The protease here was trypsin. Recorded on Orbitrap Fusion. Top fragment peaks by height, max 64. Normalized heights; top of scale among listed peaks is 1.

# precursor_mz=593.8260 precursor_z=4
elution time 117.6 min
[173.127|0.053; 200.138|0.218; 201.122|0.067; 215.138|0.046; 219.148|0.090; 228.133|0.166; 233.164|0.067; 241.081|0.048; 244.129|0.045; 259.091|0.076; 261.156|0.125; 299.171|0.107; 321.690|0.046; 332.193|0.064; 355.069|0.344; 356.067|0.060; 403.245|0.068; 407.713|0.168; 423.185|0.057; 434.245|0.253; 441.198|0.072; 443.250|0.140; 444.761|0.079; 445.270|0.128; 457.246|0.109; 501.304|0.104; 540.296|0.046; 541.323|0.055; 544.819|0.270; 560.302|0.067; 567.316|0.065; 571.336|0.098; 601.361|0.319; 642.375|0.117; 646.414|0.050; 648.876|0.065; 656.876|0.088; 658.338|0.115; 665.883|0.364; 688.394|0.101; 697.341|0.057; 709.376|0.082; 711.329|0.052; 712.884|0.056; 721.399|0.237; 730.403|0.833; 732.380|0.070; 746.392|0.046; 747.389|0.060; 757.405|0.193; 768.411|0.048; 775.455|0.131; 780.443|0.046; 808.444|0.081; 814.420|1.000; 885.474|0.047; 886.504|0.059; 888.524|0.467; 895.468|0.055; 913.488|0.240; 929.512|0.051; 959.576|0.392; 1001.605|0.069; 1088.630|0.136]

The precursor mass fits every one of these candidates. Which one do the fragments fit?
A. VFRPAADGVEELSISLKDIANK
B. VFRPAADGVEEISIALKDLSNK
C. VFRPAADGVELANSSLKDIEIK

A.

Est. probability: 99%
Assignments: 814.420 (b8), 730.403 (y13^2+), 888.524 (y8), 665.883 (y12^2+), 601.361 (y11^2+), 544.819 (y10^2+), 913.488 (b9), 721.399 (y13-H2O^2+), 757.405 (b7), 407.713 (b8^2+), 443.250 (int(ELSI)), 1088.630 (y10), 445.270 (y4), 261.156 (y2), 642.375 (b6), 457.246 (b9^2+), 299.171 (int(IAN)), 501.304 (y9^2+), 688.394 (y6), 571.336 (b5), 219.148 (a2), 656.876 (y12-H2O^2+), 709.376 (y20^3+), 808.444 (y15^2+), 444.761 (y8^2+), 259.091 (int(EE)), 1001.605 (y9), 403.245 (b3), 560.302 (y5), 201.122 (int(LS)), 332.193 (y3), 895.468 (b9-H2O), 173.127 (int(LS-CO)), 241.081 (int(EE-H2O)), 321.690 (b6^2+), 244.129 (y2-NH3)